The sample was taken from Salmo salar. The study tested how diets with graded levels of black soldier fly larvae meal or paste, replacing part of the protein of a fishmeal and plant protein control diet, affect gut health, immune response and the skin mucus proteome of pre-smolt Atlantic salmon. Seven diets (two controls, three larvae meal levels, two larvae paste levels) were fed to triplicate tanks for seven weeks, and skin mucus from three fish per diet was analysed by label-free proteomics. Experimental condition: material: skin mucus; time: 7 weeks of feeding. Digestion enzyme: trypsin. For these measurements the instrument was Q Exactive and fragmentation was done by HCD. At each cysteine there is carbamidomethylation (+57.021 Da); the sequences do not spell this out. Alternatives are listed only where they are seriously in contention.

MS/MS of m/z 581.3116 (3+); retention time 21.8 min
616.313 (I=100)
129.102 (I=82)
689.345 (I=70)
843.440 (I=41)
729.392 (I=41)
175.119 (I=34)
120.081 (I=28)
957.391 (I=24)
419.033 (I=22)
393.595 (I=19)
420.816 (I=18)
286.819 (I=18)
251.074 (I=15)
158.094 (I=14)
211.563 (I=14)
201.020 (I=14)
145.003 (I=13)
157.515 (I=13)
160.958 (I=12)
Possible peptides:
* KEISGSSPINLGQQQR	90%
Mods: none; Chemical formula: C72H124N24O26; Theoretical neutral mass: 1740.9119 Da; Share of listed intensity explained: 51%; Bonds covered: 5 of 15; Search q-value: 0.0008; Protein match: Sex hormone-binding globulin (shbg, A0A1S3N6W1); Location: 34-49; Organism: Salmo salar; Observed mass: 1740.913 Da
Explained peaks: 175.119 (y1); 616.313 (y5); 729.392 (y6); 843.440 (y7); 689.345 (b7); 158.094 (y1-NH3)